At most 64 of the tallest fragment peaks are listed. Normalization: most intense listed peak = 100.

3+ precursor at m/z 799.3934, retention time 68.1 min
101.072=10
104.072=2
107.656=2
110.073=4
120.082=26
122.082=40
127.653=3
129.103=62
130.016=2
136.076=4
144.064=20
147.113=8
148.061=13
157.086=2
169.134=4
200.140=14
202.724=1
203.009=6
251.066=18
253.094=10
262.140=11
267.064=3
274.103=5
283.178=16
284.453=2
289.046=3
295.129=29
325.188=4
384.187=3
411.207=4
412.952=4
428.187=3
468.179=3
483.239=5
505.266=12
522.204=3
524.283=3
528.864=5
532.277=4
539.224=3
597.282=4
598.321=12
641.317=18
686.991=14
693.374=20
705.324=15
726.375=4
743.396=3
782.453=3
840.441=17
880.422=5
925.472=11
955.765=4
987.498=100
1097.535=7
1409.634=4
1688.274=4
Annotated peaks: 148.061 y(1), 295.129 y(2), 505.266 y(4), 705.324 y(6), 987.498 y(9), 1097.535 y(21)^2, 274.103 b(3), 598.321 b(6), 726.375 b(7), 925.472 b(9), 641.317 b(13)^2, 384.187 b(4)-H2O, 483.239 b(10)-NH3^2, 597.282 b(12)-NH3^2, 200.140 AK internal, 283.178 PGK internal, 325.188 PVQ internal, 411.207 PCPL internal, 428.187 NNAQ internal, 524.283 PVQQA internal, 101.072 imm(Q), 120.082 imm(F)
Leading candidate: SDAKPVQQAGNNAQPGKPCPLFE (prob. 99%)
Monoisotopic mass: 2395.1590 Da | Error: -0.3 ppm | Matched intensity: 51% | Cleavages seen: 11 of 22 | Protein: leucine--tRNA ligase (GSPATT00004878001, A0BIY8) | Position in protein: 1005-1027 | Taxon: Paramecium tetraurelia | Neutral mass: 2395.158 Da | Residues the ladder does not order: S1-D2, K4-V6, Q8-A9, G10-A13, P15-K17, P18-C19, P20-L21

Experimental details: Species: Paramecium tetraurelia. The sample: material: whole-cell extract; time: beginning of sexual cycle (meiosis); medium: WGP medium, then starved; extract: anti-FLAG immunoprecipitate. Proteolytic enzyme: trypsin. Instrument: Q Exactive.